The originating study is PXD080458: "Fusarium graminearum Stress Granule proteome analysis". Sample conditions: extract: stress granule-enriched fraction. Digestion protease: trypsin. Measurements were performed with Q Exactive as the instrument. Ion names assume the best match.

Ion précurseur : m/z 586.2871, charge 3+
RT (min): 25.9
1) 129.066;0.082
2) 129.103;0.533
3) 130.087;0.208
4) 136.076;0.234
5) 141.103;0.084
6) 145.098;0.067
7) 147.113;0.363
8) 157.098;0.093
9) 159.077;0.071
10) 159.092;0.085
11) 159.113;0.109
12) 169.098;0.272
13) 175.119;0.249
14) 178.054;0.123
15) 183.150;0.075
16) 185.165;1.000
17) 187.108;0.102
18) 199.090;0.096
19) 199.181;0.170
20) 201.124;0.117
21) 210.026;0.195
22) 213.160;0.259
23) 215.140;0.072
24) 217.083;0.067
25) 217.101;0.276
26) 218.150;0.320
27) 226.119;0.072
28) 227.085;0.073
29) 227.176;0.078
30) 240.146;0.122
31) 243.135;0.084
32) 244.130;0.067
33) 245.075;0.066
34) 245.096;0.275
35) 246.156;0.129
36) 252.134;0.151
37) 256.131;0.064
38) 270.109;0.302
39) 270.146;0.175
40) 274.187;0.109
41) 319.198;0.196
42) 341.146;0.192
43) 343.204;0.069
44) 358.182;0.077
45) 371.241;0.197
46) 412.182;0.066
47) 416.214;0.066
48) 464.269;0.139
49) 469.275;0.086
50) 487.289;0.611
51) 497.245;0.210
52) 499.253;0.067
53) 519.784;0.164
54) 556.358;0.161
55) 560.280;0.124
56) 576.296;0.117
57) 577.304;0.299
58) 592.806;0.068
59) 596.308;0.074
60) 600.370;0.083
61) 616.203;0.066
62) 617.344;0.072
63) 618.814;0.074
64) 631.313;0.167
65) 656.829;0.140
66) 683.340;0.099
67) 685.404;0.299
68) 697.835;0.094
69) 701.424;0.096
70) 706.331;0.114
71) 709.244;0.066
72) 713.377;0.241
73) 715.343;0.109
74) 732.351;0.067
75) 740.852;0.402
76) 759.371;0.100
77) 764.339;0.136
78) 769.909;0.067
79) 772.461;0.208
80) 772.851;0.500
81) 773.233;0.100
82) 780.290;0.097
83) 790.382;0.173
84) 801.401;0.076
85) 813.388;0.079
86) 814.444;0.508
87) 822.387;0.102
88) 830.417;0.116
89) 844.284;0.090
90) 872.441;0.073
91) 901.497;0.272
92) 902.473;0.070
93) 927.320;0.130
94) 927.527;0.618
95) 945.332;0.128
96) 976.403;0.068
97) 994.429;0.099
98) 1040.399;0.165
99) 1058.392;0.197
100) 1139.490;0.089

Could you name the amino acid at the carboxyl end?
K, that is, lysine.

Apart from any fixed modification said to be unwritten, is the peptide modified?
Yes, as follows: oxidation on M5.

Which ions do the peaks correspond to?
a2 = 185.165, y5 = 487.289, y1-H2O = 129.103, y14(2+) = 772.851, y14-CH4SO(2+) = 740.852, y1 = 147.113, y2 = 218.150, y11(2+) = 577.304, y9 = 901.497, b2 = 213.160, y1-NH3 = 130.087, y8 = 772.461, y3 = 319.198, int. PAT = 270.146, y15-CH4SO(2+) = 790.382, y10(2+) = 519.784, int. PAT-H2O = 252.134, y14-NH3(2+) = 764.339, y2-NH3 = 201.124, y13-H2O(2+) = 706.331, y13(2+) = 715.343, y15(2+) = 822.387, y4-NH3(2+) = 187.108, y13-CH4SO(2+) = 683.340, y7 = 701.424, y5-H2O = 469.275, y6 = 600.370, y15-H2O(2+) = 813.388, int. ATA-H2O = 226.119, int. ATA = 244.130

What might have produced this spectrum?
LVDEM(+15.99)DHEATLPATAK (99%)

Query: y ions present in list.
y1, y2, y3, y5, y6, y7, y8, y9, y10, y11, y13, y14 and y15.

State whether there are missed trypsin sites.
No site was missed.

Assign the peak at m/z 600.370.
The ion y6 gives the peak at m/z 600.370; it corresponds to the last 6 residues (LPATAK), charge 1+.

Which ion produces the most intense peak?
Identity of m/z 185.165: a2 - the first 2 residues (LV), charge 1+, minus CO.